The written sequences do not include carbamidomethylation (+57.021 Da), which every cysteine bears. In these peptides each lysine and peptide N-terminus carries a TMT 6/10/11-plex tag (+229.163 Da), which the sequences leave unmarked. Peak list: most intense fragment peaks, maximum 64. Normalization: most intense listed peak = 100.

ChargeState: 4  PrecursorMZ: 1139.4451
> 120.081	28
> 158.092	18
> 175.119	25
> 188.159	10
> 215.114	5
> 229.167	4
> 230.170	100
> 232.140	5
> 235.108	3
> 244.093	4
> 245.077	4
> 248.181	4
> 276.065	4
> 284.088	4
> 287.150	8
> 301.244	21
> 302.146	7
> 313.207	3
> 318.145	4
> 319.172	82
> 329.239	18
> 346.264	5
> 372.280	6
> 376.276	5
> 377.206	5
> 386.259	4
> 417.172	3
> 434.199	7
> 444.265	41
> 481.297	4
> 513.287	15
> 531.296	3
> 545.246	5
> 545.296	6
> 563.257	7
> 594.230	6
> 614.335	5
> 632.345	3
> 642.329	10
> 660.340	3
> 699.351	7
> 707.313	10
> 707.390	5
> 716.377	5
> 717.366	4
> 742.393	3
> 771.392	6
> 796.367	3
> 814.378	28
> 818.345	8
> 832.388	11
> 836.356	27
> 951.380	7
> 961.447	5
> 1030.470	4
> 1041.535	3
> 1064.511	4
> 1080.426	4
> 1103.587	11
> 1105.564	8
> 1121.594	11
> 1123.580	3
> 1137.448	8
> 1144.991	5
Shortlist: {"VDS[+79.9663]EGDFS[+79.9663]ENDDAAGDFRS[+79.9663]GDEEFKGEDELCDSGR": "tentative, 50%"}
Peaks accounted for: 120.081 (imm(F)) | 158.092 (y1-NH3) | 175.119 (y1) | 215.114 (y2-NH3) | 230.170 (intact tag) | 232.140 (y2) | 244.093 (internal EN) | 245.077 (internal DE) | 276.065 (internal CD) | 301.244 (a1) | 302.146 (y3-NH3) | 319.172 (y3) | 329.239 (b1) | 417.172 (y4-NH3) | 434.199 (y4) | 444.265 (b2) | 513.287 (b3-H3PO4) | 594.230 (y5) | 642.329 (b4-H3PO4) | 699.351 (b5-H3PO4) | 707.313 (y6) | 814.378 (b6-H3PO4) | 818.345 (y7-H2O) | 836.356 (y7) | 951.380 (y8) | 961.447 (b7-H3PO4) | 1080.426 (y9) | 1137.448 (y10)

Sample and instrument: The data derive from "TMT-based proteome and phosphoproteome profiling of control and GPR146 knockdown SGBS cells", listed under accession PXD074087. Species sampled: Homo sapiens. Sample conditions: strain: SGBS; material: preadipocyte cells; extract: TiO2-enriched phosphopeptides; multiplexed conditions: control and GPR146 knockdown, 3 replicates each. Digest: trypsin. These are HCD spectra acquired on Orbitrap Fusion Lumos.